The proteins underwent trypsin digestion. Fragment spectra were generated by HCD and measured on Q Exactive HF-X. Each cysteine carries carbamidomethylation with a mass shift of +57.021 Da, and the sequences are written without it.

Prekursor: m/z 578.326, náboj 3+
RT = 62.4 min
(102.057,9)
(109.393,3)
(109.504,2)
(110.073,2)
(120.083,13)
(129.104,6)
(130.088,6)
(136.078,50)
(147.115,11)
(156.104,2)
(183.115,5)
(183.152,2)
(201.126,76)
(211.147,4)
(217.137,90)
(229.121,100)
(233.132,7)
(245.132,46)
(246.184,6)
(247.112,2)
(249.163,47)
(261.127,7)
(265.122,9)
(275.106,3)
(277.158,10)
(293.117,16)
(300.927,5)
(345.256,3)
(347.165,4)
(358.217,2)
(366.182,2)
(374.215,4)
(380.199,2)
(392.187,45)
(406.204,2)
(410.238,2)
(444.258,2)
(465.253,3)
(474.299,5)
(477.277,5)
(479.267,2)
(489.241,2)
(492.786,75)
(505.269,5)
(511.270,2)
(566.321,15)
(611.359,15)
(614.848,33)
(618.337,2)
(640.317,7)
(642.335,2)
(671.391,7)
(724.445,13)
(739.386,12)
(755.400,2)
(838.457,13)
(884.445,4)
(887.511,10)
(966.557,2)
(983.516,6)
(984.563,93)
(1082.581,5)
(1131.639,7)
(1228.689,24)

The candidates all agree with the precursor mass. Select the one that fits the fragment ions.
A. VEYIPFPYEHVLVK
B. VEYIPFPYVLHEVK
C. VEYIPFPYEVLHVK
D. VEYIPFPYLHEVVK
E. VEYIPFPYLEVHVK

D, that is, VEYIPFPYLHEVVK. Tally of matched b and y ions: 15 for A, 15 for B, 15 for C, 18 for D and 16 for E.

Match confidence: 0.99
Annotation:
229.12	b2
984.56	y8
217.14	int. PF-CO
201.13	a2
492.79	y8(2+)
136.08	immonium Y
249.16	int. YI-CO
245.13	int. PF
392.19	b3
614.85	y10(2+)
1228.69	y10
293.12	int. EY
566.32	y9(2+)
611.36	y5
120.08	immonium F
724.45	y6
739.39	int. PYLHEV
147.12	y1
887.51	y7
277.16	int. YI
102.06	immonium E
265.12	int. EY-CO
640.32	int. PYLHE
1131.64	y9
671.39	y11(2+)
233.13	int. PY-CO
261.13	int. PY
246.18	y2
129.10	y1-H2O
130.09	y1-NH3
474.30	y4
477.28	a4
505.27	b4
374.22	int. YIP
211.15	int. IP
275.11	int. EY-H2O
345.26	y3
465.25	int. HEVV
479.27	int. LHEV
511.27	int. PYLH
358.22	int. IPF
966.56	y8-H2O
618.34	int. PFPYL
406.20	int. EYI
366.18	int. HEV
183.15	int. IP-CO
755.40	int. PFPYLH
444.26	y7(2+)
380.20	int. LHE
110.07	immonium H